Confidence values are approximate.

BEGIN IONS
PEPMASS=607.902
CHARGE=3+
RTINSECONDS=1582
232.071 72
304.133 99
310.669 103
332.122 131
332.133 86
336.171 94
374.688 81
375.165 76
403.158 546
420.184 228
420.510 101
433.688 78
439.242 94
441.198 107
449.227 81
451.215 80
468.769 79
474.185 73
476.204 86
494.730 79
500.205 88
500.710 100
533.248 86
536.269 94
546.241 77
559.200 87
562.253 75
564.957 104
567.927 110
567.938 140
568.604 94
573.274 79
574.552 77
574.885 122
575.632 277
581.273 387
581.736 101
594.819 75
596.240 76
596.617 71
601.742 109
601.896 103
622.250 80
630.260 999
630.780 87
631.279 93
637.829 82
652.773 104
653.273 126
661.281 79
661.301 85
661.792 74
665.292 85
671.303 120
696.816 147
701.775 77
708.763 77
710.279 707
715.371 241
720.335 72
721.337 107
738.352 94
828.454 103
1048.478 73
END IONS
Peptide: [Gln->pyro-Glu]-QGYAC[Carbamidomethyl]PYYHNS[Phospho]KDR
P(correct): 90%
Lower-ranked matches: -
Explained intensity: 44%
Bond coverage: 5 of 13
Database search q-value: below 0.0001
Taxon: Homo sapiens
Neutral mass: 1820.684 Da
Peaks accounted for:
mz,ion
630.260,y9 2+
710.279,y10 2+
403.158,b4
581.273,y9-H3PO4 2+
696.816,y11-H3PO4 2+
332.122,b3
601.896,parent-H2O 3+
581.736,y8 2+
500.710,y7 2+ 13C
304.133,a3
738.352,y6-H3PO4
500.205,y7 2+
451.215,y7-H3PO4 2+
661.281,y10-H3PO4 2+
701.775,y10-NH3 2+
375.165,a4

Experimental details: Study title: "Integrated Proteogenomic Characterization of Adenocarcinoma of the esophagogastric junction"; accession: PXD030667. Species sampled: Homo sapiens. The proteins had been digested by trypsin. Spectrometer: autoflex.